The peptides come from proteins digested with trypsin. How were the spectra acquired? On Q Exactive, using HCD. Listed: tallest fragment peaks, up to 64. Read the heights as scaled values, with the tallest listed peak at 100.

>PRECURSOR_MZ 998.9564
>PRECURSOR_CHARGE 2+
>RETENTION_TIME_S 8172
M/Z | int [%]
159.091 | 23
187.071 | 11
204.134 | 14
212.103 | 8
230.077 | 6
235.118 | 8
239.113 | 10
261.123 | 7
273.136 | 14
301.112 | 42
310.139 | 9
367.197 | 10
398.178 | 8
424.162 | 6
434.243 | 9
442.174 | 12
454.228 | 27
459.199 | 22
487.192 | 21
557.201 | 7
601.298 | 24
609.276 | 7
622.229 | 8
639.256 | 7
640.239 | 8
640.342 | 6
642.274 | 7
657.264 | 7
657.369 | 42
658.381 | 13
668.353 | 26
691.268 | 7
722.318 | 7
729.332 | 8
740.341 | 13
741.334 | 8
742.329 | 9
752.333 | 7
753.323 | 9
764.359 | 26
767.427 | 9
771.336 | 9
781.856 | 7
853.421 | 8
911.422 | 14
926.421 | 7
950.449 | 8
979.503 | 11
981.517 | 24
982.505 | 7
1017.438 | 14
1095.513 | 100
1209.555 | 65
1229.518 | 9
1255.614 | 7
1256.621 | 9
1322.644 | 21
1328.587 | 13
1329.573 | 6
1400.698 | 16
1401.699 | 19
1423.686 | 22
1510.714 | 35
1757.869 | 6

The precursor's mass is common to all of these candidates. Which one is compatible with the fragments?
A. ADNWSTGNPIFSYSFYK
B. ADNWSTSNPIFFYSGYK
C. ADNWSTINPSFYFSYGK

The peptide is ADNWSTINPSFYFSYGK (C). Looking at matched b and y ions, we get 6 for A, 10 for B and 14 for C.

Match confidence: 99%
Fragment assignments:
204.13: y2
367.20: y3
454.23: y4
601.30: y5
764.36: y6
911.42: y7
1095.51: y9
1209.56: y10
1322.64: y11
1423.69: y12
1510.71: y13
187.07: b2
301.11: b3
487.19: b4
557.20: b5-NH3
657.26: b6-H2O
771.34: b7-NH3
459.20: a4
212.10: int. NP
230.08: int. DN
159.09: immonium W